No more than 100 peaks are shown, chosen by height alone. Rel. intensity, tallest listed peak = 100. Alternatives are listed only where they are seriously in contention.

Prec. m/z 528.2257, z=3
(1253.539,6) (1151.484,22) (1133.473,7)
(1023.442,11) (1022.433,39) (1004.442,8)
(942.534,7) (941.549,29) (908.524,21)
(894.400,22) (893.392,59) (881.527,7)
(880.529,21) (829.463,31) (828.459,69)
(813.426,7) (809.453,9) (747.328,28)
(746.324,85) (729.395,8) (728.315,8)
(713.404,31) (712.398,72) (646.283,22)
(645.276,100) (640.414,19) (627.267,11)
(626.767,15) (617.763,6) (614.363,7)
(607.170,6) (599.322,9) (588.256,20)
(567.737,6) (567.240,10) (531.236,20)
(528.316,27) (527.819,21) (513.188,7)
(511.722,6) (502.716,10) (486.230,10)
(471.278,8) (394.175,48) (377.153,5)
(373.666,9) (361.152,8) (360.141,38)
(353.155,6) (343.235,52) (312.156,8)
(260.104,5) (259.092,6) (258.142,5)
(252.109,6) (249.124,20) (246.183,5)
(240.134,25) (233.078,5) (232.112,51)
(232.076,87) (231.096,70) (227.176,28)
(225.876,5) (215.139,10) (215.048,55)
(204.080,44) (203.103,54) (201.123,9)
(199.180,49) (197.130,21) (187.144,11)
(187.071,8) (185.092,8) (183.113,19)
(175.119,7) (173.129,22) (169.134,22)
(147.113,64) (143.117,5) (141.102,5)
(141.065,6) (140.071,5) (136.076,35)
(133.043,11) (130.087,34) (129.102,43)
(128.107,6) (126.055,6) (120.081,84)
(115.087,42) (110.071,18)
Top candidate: AC[Carbamidomethyl]VTEEFTGGHC[Carbamidomethyl]SK, probability 0.99
Mods: carbamidomethylation on C2 and carbamidomethylation on C12; Monoisotopic mass: 1581.6552 Da; Mass error: +0.1 ppm; Matched intensity: 59%; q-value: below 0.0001; Measured neutral mass: 1581.655 Da; Residues the ladder does not order: A1-C2, C12-S13
Labelled peaks: y1 at 147.113, y3 at 394.175, y4 at 531.236, y5 at 588.256, y6 at 645.276, y7 at 746.324, y7++ at 373.666, y8 at 893.392, y9 at 1022.433, y9++ at 511.722, y10 at 1151.484, y11++ at 626.767, b2 at 232.076, y1-H2O at 129.102, y1-NH3 at 130.087, y7-H2O at 728.315, y9-H2O++ at 502.716, y10-H2O at 1133.473, y10-H2O++ at 567.240, y11-H2O++ at 617.763, a2 at 204.080, internal VT-CO at 173.129, internal VT-H2O at 183.113, internal VT at 201.123, internal TE-CO at 203.103, internal TE at 231.096, internal C[Carbamidomethyl]V-CO at 232.112, internal FT at 249.124, internal GGH at 252.109, internal EE at 259.092, internal C[Carbamidomethyl]V at 260.104, internal TGGH at 353.155, internal TEE at 360.141, internal C[Carbamidomethyl]VT at 361.152, H immonium at 110.071, F immonium at 120.081, C(cam) immonium at 133.043, b2 isotope at 233.078, y10-H2O++ isotope at 567.737, y11++ isotope at 627.267, y6 isotope at 646.283, y7 isotope at 747.328, y8 isotope at 894.400, y9 isotope at 1023.442
Probably co-isolated: ILVDRDPVK, charge 2, m/z 527.82; its peaks: b2 at 227.176, y2 at 246.183, y3 at 343.235, y5 at 614.363, b6 at 712.398, b7 at 809.453, y7 at 828.459, b8 at 908.524

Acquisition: Species sampled: Solanum lycopersicum. The sample: strain: Micro-Tom; material: stamens from 10 mm floral buds. Proteins were cut into peptides with trypsin. These spectra were measured on Q Exactive.